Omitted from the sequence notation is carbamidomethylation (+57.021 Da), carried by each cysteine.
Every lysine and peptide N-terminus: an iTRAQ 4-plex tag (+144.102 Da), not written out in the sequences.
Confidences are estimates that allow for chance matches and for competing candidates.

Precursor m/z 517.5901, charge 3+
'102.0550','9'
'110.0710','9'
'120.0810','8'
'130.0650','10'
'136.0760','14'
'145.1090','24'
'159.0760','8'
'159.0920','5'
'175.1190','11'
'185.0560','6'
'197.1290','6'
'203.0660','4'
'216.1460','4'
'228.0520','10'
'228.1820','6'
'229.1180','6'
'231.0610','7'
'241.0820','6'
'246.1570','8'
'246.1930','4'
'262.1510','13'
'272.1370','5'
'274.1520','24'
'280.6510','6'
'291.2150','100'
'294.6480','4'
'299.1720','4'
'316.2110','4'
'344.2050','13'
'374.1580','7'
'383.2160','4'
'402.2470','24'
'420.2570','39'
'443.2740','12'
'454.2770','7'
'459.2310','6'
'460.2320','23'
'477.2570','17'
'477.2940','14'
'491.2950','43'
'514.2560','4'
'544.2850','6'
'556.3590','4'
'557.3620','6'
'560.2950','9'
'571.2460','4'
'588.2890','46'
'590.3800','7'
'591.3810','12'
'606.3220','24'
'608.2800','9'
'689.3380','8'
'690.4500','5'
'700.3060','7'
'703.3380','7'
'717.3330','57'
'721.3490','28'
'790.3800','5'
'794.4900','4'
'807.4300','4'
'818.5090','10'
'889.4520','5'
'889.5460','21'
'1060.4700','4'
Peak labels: 291.2150: y1; 420.2570: y2; 491.2950: y3; 606.3220: y4; 721.3490: y5; 274.1520: b1; 460.2320: b2; 588.2890: b3; 717.3330: b4; 1060.4700: b7; 402.2470: y2-H2O; 703.3380: y5-H2O; 700.3060: b4-NH3; 246.1570: a1; 560.2950: a3; 689.3380: a4; 203.0660: int(DD-CO); 229.1180: int(LD); 231.0610: int(DD); 102.0550: imm(E); 159.0920: imm(W); 145.1090: cleaved tag
ID: EWQELDDAEK (secure, 99%)
Modified residues: only the fixed ones
Precursor error: -1.2 ppm
Protein match: 26S proteasome non-ATPase regulatory subunit 2 (Psmd2, Q8VDM4)
Position in protein: 169-178
Organism: Mus musculus
Order not fixed by the main ion series: none

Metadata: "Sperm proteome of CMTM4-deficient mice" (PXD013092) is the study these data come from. The biological source of the sample is Mus musculus. Digested with trypsin. Acquisition instrument: Q Exactive.